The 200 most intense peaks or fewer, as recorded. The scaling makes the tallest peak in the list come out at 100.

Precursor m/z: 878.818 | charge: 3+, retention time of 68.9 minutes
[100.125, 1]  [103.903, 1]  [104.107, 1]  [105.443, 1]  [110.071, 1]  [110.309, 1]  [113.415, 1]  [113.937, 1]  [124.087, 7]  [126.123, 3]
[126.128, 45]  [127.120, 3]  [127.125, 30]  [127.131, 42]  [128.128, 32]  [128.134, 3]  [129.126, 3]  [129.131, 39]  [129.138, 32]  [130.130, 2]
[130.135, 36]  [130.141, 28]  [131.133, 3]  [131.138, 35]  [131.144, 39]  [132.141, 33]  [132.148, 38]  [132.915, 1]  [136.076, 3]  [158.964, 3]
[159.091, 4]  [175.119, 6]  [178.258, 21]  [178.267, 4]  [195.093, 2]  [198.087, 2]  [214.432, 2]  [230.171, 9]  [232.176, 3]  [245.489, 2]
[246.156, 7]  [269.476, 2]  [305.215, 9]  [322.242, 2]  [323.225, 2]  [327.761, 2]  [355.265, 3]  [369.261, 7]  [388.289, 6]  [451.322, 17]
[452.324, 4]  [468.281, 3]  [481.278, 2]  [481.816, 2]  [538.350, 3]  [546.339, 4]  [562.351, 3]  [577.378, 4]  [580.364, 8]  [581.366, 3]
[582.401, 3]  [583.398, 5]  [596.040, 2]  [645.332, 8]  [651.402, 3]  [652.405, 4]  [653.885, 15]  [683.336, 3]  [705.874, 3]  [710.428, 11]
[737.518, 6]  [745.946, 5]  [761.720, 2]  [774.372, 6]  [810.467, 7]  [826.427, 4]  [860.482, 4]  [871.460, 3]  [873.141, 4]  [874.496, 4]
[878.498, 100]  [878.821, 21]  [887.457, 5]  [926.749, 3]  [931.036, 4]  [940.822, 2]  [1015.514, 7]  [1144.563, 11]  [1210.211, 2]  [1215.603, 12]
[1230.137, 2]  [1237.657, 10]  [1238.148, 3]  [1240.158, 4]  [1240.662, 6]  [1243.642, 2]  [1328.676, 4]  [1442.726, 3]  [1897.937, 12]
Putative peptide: [TMTpro]-K[TMTpro]PQETNLAEQLEQAAEAR (prob. 99%)
Matched intensity: 67% | Bond coverage: 13 of 17 | From protein: ubiquitinyl hydrolase 1 (Usp28, Q8BZ53) | Protein positions: 405-422 | Organism: Mus musculus
Labelled peaks: 175.119 [y1]; 246.156 [y2]; 645.332 [y6]; 774.372 [y7]; 887.457 [y8]; 1015.514 [y9]; 1144.563 [y10]; 1215.603 [y11]; 1328.676 [y12]; 1442.726 [y13]; 1897.937 [y17]; 737.518 [b1]; 369.261 [b1²⁺]; 481.816 [b3²⁺]; 546.339 [b4²⁺]; 653.885 [b6²⁺]; 710.428 [b7²⁺]; 745.946 [b8²⁺]; 810.467 [b9²⁺]; 874.496 [b10²⁺]; 931.036 [b11²⁺]; 873.141 [precursor-NH3³⁺]; 878.821 [precursor³⁺]; 683.336 [int PQETNL]; 305.215 [cleaved tag]; 126.123 [tag reporter]; 126.128 [tag reporter]; 127.120 [tag reporter]; 127.125 [tag reporter]; 127.131 [tag reporter]; 128.128 [tag reporter]; 128.134 [tag reporter]; 129.126 [tag reporter]; 129.131 [tag reporter]; 129.138 [tag reporter]; 130.130 [tag reporter]; 130.135 [tag reporter]; 130.141 [tag reporter]; 131.133 [tag reporter]; 131.138 [tag reporter]; 131.144 [tag reporter]; 132.141 [tag reporter]; 132.148 [tag reporter]

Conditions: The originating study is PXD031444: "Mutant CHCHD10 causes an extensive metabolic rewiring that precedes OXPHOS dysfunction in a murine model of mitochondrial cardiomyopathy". Species: Mus musculus. Recorded for this sample: material: heart. Proteins were digested with trypsin. Fragmentation was carried out by HCD, with Orbitrap Fusion Lumos as the instrument.